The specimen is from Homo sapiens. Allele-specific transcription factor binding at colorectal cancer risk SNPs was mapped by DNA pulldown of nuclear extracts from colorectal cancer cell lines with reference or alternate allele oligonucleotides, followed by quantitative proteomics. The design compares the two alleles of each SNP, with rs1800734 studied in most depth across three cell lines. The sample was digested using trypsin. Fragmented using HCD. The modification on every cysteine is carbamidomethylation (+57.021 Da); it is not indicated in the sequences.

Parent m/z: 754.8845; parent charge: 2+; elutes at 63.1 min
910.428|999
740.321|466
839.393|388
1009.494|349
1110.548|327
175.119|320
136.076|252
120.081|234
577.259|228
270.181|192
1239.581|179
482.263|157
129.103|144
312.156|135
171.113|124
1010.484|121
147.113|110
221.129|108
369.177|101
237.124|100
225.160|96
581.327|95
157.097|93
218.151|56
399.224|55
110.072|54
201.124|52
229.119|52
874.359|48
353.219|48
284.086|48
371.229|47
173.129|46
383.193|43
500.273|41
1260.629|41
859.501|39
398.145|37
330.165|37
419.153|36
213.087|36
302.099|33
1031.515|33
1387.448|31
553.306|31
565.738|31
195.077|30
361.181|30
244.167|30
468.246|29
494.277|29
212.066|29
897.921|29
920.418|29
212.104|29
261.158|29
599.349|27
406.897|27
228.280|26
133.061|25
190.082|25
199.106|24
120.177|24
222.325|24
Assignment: LGVQ[Deamidated]TVAVYSEADR, probability 0.99
PTMs: deamidation on Q4
Elemental formula: C65H105N17O24
Error: +1.7 ppm
Cleavages seen: 10 of 13
Peak annotations: y8+ = 910.43, y6+ = 740.32, y7+ = 839.39, y9+ = 1009.49, y10+ = 1110.55, y1+ = 175.12, immonium Y = 136.08, y5+ = 577.26, b3+ = 270.18, y11+ = 1239.58, b5-H2O+ = 482.26, int(GV-CO) = 129.10, int(VQ[Deamidated]T-H2O) = 312.16, b2+ = 171.11, b6-H2O+ = 581.33, int(GV) = 157.10, b4+ = 399.22, int(TV) = 201.12, int(VQ[Deamidated]) = 229.12, a4+ = 371.23, int(TV-CO) = 173.13, b5+ = 500.27, int(VQ[Deamidated]T) = 330.17, y3+ = 361.18, b6+ = 599.35